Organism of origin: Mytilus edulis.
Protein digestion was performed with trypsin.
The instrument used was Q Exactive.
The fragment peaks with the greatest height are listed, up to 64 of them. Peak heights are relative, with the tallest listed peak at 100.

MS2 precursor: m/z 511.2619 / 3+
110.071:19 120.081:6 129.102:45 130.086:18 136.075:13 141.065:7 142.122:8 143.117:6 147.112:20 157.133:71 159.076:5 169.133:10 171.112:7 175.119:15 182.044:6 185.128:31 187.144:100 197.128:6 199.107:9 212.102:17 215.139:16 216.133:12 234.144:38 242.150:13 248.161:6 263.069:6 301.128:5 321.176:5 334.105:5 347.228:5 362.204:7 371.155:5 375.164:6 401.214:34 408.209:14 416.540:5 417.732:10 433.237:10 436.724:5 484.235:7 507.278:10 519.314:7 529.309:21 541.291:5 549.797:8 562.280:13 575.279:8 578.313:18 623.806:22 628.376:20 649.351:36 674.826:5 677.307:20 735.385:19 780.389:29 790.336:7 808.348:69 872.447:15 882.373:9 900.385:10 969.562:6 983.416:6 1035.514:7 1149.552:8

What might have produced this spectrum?
ALTPNYHSEATISK
Estimated confidence: high, 99%

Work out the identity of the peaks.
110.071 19 imm(H)
120.081 6 ?
129.102 45 y1-H2O
130.086 18 y1-NH3
136.075 13 imm(Y)
141.065 7 ?
142.122 8 ?
143.117 6 ?
147.112 20 y1
157.133 71 a2
159.076 5 ?
169.133 10 ?
171.112 7 ?
175.119 15 ?
182.044 6 ?
185.128 31 b2
187.144 100 ?
197.128 6 ?
199.107 9 ?
212.102 17 ?
215.139 16 ?
216.133 12 y2-H2O
234.144 38 y2
242.150 13 ?
248.161 6 ?
263.069 6 ?
301.128 5 ?
321.176 5 ?
334.105 5 ?
347.228 5 y3
362.204 7 ?
371.155 5 ?
375.164 6 int(PNY)
401.214 34 ?
408.209 14 ?
416.540 5 ?
417.732 10 ?
433.237 10 ?
436.724 5 y8^2+
484.235 7 ?
507.278 10 ?
519.314 7 y5
529.309 21 ?
541.291 5 ?
549.797 8 ?
562.280 13 ?
575.279 8 y10^2+
578.313 18 ?
623.806 22 y11^2+
628.376 20 ?
649.351 36 ?
674.826 5 ?
677.307 20 ?
735.385 19 y7
780.389 29 ?
790.336 7 ?
808.348 69 ?
872.447 15 y8
882.373 9 ?
900.385 10 ?
969.562 6 ?
983.416 6 ?
1035.514 7 y9
1149.552 8 y10